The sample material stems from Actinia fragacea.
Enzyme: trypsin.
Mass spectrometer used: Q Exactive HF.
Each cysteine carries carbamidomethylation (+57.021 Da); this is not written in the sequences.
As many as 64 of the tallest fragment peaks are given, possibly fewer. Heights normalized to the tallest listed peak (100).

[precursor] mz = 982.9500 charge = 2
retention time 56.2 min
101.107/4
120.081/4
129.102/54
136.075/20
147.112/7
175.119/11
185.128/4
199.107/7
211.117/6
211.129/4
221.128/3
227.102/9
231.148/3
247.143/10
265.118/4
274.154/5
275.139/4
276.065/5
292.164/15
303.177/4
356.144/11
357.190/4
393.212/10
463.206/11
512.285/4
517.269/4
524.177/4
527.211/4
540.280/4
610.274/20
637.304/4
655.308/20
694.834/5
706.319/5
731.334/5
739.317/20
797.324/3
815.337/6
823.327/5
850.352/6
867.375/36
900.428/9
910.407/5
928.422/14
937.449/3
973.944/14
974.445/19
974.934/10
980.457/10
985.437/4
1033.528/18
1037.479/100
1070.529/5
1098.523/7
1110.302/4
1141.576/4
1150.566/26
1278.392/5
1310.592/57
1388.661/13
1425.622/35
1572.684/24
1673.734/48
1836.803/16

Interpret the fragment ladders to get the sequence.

With m/z 982.9500 and charge 2+, the precursor has a neutral mass of 1963.885 Da.

y ions read from the C-terminal end; the starting point is water plus a proton (19.018):
y1 175.119: +156.101 = R
y2 303.177: +128.058 = Q
y3 463.206: +160.029 = C(+57.02)
y4 610.274: +147.068 = F
y5 739.317: +129.043 = E
y6 867.375: +128.058 = Q
y7 980.457: +113.082 = L/I
y8 1037.479: +57.022 = G
y9 1150.566: +113.087 = L/I
y10 1310.592: +160.026 = C(+57.02)
y11 1425.622: +115.030 = D
y12 1572.684: +147.062 = F
y13 1673.734: +101.050 = T
y14 1836.803: +163.069 = Y
The gap from the last y ion to the whole peptide (MH+) is 128.09, which corresponds to K

The b ladder begins at 1.007 (a proton) and is read from the N-terminus:
b2 292.164: +291.157 = a gap (could be K + Y, in either order)
b3 393.212: +101.048 = T
b4 540.280: +147.068 = F
b5 655.308: +115.028 = D
b6 815.337: +160.029 = C(+57.02)
b7 928.422: +113.085 = L/I
b8 985.437: +57.015 = G
b9 1098.523: +113.086 = L/I

The peptide assignment is KYTFDCIGIQEFCQR, for which the calculated mass is 1963.892 Da. Telling L from I takes more than these masses.

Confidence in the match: 0.99
Identified fragments:
  101.107 a1
  120.081 F immonium
  136.075 Y immonium
  175.119 y1
  265.118 internal-YT
  274.154 b2-H2O
  275.139 b2-NH3
  276.065 internal-DC
  292.164 b2
  303.177 y2
  393.212 b3
  463.206 y3
  512.285 a4
  524.177 internal-TFDC
  527.211 internal-YTFD
  540.280 b4
  610.274 y4
  655.308 b5
  739.317 y5
  797.324 b6-H2O
  815.337 b6
  850.352 y6-NH3
  867.375 y6
  900.428 a7
  910.407 b7-H2O
  928.422 b7
  973.944 precursor-H2O++
  974.445 precursor-NH3++
  980.457 y7
  985.437 b8
  1037.479 y8
  1070.529 a9
  1098.523 b9
  1150.566 y9
  1310.592 y10
  1425.622 y11
  1572.684 y12
  1673.734 y13
  1836.803 y14